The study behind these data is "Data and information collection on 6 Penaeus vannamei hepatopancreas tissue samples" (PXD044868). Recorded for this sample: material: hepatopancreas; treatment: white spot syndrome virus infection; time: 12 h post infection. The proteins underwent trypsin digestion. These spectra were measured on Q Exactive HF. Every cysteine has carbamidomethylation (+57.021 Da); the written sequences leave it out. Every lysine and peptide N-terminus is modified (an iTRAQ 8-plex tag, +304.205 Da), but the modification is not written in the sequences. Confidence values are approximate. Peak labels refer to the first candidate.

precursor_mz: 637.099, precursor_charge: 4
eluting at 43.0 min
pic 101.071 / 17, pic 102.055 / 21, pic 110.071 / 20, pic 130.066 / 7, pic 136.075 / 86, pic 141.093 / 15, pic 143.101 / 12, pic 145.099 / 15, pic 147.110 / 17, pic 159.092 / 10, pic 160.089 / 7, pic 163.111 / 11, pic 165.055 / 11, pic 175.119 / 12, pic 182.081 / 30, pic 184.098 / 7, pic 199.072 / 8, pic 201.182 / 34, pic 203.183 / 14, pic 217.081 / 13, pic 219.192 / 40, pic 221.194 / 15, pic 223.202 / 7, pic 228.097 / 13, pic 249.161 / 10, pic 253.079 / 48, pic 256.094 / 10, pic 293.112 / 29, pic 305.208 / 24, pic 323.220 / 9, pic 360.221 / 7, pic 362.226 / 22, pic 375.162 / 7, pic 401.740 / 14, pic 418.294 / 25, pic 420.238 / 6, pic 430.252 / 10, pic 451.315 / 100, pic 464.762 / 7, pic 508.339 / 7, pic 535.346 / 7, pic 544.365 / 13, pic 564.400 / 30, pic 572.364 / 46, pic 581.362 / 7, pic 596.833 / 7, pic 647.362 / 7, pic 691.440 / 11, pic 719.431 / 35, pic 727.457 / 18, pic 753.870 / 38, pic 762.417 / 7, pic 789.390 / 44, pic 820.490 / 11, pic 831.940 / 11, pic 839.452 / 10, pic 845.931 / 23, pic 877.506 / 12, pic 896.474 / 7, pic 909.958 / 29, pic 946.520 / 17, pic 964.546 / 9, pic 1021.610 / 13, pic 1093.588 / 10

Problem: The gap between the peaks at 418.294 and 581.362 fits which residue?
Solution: Subtraction gives 163.068, which matches the residue mass of tyrosine (Y) (163.063).

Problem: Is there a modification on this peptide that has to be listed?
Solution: The answer is no.

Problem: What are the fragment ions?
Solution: 101.071 -> imm. Q, 102.055 -> imm. E, 136.075 -> imm. Y, 418.294 -> b1, 451.315 -> y1, 564.400 -> y2, 581.362 -> b2, 727.457 -> y3, 753.870 -> b10++, 789.390 -> b11++, 839.452 -> b4, 845.931 -> b12++, 909.958 -> b13++

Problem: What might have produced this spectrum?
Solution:
1) LYEEPDRPSDALQYIK (confidence 99%)

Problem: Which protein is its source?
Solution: c-Myc-binding protein (C7M84_007323, A0A3R7STD3), residues 11 to 26.

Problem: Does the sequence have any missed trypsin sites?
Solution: None.